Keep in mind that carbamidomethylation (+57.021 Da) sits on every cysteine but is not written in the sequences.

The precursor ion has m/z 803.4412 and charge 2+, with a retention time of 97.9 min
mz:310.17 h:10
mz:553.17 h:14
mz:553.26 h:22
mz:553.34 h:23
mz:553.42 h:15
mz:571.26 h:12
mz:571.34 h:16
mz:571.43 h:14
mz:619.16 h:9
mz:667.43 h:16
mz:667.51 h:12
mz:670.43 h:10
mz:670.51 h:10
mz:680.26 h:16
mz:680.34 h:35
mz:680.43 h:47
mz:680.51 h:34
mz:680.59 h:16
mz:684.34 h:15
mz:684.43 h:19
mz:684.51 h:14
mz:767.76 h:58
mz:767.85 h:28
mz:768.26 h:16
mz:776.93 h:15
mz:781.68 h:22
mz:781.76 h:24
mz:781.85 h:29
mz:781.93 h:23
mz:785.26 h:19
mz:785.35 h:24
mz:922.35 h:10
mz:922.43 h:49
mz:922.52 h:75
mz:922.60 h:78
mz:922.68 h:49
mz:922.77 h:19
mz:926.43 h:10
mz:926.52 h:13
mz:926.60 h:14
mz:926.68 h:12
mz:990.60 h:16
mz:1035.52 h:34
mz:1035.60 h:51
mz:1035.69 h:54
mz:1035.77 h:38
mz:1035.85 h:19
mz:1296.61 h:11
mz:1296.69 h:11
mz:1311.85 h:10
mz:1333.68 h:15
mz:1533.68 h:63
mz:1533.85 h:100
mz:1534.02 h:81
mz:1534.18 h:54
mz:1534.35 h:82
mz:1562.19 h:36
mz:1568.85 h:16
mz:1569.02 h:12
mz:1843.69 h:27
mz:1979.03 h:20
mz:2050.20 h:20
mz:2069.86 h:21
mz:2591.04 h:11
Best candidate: EITNLILEGQ(deam)ALYK
Assignment confidence: toss-up, 55%
Neutral mass: 1604.868 Da
Assigned peaks: 310.17 [y2], 680.43 [y6], 922.60 [y8], 1035.69 [y9], 571.34 [b5], 684.43 [b6], 926.60 [b8], 1296.69 [b12], 553.34 [b5-H2O], 667.43 [b6-NH3]

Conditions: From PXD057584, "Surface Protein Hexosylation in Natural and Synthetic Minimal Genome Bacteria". The study's record names Mycoplasmoides genitalium G37 and Mycoplasma mycoides subsp. capri str. GM12. Experimental condition: strain: JCVI-Syn3A; material: membrane-enriched cell fraction; genotype: synthetic minimal genome; medium: SP4 medium with 3 mg/mL maltose; time: stationary phase; extract: trypsin/Lys-C digest, C18 cleanup. The protein sample was treated with trypsin for digestion. The peptides were measured on LTQ Orbitrap Velos Pro. Fragments were measured at unit resolution, so match them within 0.5 m/z.